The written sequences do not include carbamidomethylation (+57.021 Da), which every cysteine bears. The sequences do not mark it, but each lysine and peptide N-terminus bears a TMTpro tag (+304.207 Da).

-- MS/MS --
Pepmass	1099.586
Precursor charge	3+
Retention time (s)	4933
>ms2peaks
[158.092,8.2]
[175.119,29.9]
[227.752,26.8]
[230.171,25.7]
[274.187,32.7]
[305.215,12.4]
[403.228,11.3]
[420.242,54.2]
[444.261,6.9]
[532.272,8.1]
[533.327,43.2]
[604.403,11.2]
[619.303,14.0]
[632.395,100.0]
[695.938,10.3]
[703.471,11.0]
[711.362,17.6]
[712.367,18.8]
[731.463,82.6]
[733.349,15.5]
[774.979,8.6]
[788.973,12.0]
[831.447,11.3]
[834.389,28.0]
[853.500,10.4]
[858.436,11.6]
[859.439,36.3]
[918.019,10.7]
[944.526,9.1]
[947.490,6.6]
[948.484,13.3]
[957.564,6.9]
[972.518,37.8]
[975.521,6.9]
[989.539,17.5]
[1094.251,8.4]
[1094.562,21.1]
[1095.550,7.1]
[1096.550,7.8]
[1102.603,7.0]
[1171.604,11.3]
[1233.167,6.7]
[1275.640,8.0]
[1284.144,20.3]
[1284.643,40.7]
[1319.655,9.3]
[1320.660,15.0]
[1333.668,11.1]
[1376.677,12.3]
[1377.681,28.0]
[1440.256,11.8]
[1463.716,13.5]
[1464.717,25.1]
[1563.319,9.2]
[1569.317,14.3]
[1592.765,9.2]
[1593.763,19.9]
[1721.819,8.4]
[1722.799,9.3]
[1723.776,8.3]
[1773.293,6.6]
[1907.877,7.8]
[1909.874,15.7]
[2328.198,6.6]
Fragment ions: 175.119 y1 +R; 274.187 y2 +V; 403.228 y3 +E; 532.272 y4 +E; 619.303 y5 +S; 733.349 y6 +N; 834.389 y7 +T; 947.490 y8 +I; 1094.562 y9 +F; 1319.655 y11 +PQ; 1376.677 y12 +G; 1463.716 y13 +S; 1592.765 y14 +E; 1721.819 y15 +E; 1907.877 y16 +W; 420.242 b1 +D; 533.327 b2 +L; 632.395 b3 +V; 731.463 b4 +V; 957.564 b6 +PE; 989.539 b12++; 158.092 y1-NH3; 604.403 a3; 703.471 a4; 305.215 cleaved tag
Possible peptides:
* DLVVPEKWEESGPQFITNSEEVR	99%
Mods: only the fixed ones; Elemental formula: C135[13C]14H232N32[15N]4O47; Calculated monoisotopic mass: 3295.7222 Da; Explained intensity: 50%; Backbone bonds with an ion: 20 of 22; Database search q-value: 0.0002; Protein's organism: Homo sapiens; Neutral mass: 3295.736 Da; Order not shown by the fragments: P5-E6, P13-Q14

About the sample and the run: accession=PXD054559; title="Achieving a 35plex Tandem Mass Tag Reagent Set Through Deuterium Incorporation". Sample origin: Homo sapiens. Experimental condition: material: cells. Proteolysis: trypsin. Fragmentation technique: HCD.